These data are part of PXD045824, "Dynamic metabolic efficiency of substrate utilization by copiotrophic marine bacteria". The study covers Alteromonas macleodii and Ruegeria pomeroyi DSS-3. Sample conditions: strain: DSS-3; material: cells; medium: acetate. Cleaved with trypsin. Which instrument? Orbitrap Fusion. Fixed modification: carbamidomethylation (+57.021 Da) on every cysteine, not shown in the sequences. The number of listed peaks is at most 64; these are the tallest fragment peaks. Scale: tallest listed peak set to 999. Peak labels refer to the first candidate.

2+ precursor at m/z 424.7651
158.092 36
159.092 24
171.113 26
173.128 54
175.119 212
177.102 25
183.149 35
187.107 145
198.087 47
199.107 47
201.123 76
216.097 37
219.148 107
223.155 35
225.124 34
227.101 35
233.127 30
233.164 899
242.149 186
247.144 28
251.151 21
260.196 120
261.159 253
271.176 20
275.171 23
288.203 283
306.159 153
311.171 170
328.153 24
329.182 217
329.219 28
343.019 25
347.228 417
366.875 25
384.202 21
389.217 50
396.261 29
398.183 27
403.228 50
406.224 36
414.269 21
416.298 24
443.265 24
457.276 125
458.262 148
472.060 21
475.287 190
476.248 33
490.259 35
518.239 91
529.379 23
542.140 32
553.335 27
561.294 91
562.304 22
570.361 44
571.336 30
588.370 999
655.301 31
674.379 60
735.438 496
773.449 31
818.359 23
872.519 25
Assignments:
260.196  y2
347.228  y3
475.287  y4
588.370  y5
735.438  y6
261.159  b2
329.219  y3-H2O
457.276  y4-H2O
458.262  y4-NH3
570.361  y5-H2O
233.164  a2
173.128  internal-SL-CO
198.087  internal-QS-H2O
201.123  internal-SL
216.097  internal-QS
242.149  internal-LQ
311.171  internal-LQS-H2O
329.182  internal-LQS
389.217  internal-FLQ
476.248  internal-FLQS
Putative peptide: LFLQSLK
Assignment confidence: 99%
Close rivals: none
PTMs: none
Chemical formula: C41H69N9O10
Theoretical neutral mass: 847.5167 Da
Precursor mass error: -1.3 ppm
Explained intensity: 68%
Backbone bonds with an ion: 5 of 6
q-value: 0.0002
Source protein: DNA polymerase III subunits gamma and tau (SPO3540, Q5LMM3)
Location: 120-126
Residues whose order the peaks leave open: L6-K7